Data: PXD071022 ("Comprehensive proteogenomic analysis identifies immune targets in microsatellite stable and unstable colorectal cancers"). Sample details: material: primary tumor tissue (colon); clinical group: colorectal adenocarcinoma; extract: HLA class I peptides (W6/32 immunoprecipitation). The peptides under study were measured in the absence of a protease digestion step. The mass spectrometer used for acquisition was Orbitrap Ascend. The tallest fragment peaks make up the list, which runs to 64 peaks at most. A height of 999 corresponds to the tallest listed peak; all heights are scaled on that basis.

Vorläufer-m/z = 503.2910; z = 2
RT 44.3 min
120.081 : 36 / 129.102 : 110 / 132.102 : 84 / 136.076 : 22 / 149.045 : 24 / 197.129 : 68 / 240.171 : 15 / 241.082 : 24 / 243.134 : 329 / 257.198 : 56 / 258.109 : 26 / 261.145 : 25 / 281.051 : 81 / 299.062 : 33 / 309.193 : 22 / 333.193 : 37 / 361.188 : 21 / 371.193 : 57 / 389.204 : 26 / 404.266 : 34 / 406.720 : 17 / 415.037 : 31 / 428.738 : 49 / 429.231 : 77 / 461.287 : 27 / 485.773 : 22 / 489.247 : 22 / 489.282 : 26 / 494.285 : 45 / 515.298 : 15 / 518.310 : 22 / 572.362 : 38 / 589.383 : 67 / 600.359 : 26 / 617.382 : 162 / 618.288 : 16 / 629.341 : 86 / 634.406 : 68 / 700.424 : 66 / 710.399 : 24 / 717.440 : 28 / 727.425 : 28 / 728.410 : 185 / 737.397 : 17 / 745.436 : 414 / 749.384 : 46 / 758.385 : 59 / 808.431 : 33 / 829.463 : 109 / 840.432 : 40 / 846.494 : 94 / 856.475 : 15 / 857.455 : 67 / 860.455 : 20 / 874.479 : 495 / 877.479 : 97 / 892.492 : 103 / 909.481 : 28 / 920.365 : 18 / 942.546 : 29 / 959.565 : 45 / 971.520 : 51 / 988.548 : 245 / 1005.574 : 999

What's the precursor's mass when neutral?
1004.567 Da [(m/z − 1.00728) × 2].

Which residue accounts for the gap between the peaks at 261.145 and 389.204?
The two peaks differ by 128.059; this matches glutamine (Q), residue mass 128.059.

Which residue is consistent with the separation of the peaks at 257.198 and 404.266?
A gap of 147.068 fits phenylalanine (F), residue mass 147.068.

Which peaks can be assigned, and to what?
120.081 Imm-F, 132.102 y1, 240.171 b2-NH3, 243.134 y2-H2O, 257.198 b2, 258.109 internal-QE, 261.145 y2, 309.193 b6 2+, 333.193 internal-KFG, 361.188 internal-FGGV, 371.193 y3-H2O, 389.204 y3, 404.266 b3, 428.738 b8-H2O 2+, 429.231 b8-NH3 2+, 461.287 b4, 494.285 prec-H2O 2+, 518.310 b5, 589.383 a6, 617.382 b6, 717.440 a7, 727.425 b7-H2O, 728.410 b7-NH3, 745.436 b7, 749.384 y7, 856.475 b8-H2O, 857.455 b8-NH3, 860.455 y8-NH3, 874.479 b8, 877.479 y8, 1005.574 prec

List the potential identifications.
  KKFGGVQEL (prob. 99%)